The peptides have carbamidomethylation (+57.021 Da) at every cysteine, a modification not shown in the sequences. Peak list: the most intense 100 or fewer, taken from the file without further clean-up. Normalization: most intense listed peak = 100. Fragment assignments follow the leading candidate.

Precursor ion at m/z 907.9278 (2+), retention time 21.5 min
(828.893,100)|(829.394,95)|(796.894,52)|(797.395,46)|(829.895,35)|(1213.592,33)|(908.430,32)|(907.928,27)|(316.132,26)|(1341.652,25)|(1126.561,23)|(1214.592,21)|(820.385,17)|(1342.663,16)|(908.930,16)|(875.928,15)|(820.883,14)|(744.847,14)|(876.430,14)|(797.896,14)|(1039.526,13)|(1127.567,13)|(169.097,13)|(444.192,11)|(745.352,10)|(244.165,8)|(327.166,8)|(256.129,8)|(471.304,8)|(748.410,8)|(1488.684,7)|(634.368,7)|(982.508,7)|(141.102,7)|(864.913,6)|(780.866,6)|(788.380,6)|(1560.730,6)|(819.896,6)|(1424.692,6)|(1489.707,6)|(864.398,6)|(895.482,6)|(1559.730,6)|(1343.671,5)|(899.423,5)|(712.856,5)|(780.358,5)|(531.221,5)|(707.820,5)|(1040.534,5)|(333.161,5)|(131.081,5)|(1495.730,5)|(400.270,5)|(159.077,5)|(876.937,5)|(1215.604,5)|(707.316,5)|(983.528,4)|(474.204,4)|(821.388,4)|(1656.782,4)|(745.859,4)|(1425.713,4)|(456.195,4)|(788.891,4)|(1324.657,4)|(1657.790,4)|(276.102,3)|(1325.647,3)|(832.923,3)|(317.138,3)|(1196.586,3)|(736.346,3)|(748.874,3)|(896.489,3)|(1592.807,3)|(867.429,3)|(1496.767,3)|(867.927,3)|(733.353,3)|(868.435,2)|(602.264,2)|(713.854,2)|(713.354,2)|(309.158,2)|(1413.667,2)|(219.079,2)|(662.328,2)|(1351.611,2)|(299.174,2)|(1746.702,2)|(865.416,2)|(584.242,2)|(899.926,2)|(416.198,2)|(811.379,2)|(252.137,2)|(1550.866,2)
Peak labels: y2+ = 244.165 | y3+ = 400.270 | y4+ = 471.304 | y5+ = 634.368 | y6+ = 748.410 | y7+ = 895.482 | y8+ = 982.508 | y9+ = 1039.526 | y10+ = 1126.561 | y11+ = 1213.592 | y12+ = 1341.652 | y13+ = 1488.684 | y13++ = 744.847 | y14+ = 1559.730 | y14++ = 780.358 | y15+ = 1656.782 | y15++ = 828.893 | b2+ = 159.077 | b3+ = 256.129 | b4+ = 327.166 | b5+ = 474.204 | b6+ = 602.264 | y11-NH3+ = 1196.586 | y12-H2O++ = 662.328 | y13-CH4SO+ = 1424.692 | y13-NH3++ = 736.346 | y14-CH4SO+ = 1495.730 | y15-CH4SO++ = 796.894 | y15-H2O++ = 819.896 | y15-NH3++ = 820.385 | b4-H2O+ = 309.158 | b5-H2O+ = 456.195 | b6-H2O+ = 584.242 | a2+ = 131.081 | a4+ = 299.174 | p-CH4SO++ = 875.928 | p-NH3++ = 899.423 | p++ = 907.928 | int(AP-CO) = 141.102 | int(AP) = 169.097 | int(AM[Oxidation]) = 219.079 | int(M[Oxidation]Q) = 276.102 | int(PAM[Oxidation]) = 316.132 | int(PAM[Oxidation]Q) = 444.192 | int(PAM[Oxidation]QS) = 531.221 | int(PAM[Oxidation]) isotope = 317.138 | y13++ isotope = 745.352 | y13++ 2nd isotope = 745.859 | y14++ isotope = 780.866 | y15-CH4SO++ isotope = 797.395 | y15-CH4SO++ 2nd isotope = 797.896 | y15-NH3++ isotope = 820.883 | y15-NH3++ 2nd isotope = 821.388 | y15++ isotope = 829.394 | y15++ 2nd isotope = 829.895 | p-CH4SO++ isotope = 876.430 | p-CH4SO++ 2nd isotope = 876.937 | y7+ isotope = 896.489 | p-NH3++ isotope = 899.926 | p++ isotope = 908.430 | p++ 2nd isotope = 908.930 | y9+ isotope = 1040.534 | y10+ isotope = 1127.567 | y11+ isotope = 1214.592 | y11+ 2nd isotope = 1215.604 | y12+ isotope = 1342.663 | y12+ 2nd isotope = 1343.671 | y14+ isotope = 1560.730 | y15+ isotope = 1657.790
Proposed peptides:
1) SAPAM[Oxidation]QSSGSFNYARPK | high, 99%
Monoisotopic mass: 1813.8417 Da
Precursor error: -0.4 ppm
Matched intensity: 89%
Bond coverage: 14 of 16
Protein: Palladin (PALLD, Q8WX93)
Taxon: Homo sapiens
Measured neutral mass: 1813.841 Da

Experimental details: Biological source: Homo sapiens. Digestion enzyme: trypsin. Which fragmentation method? HCD.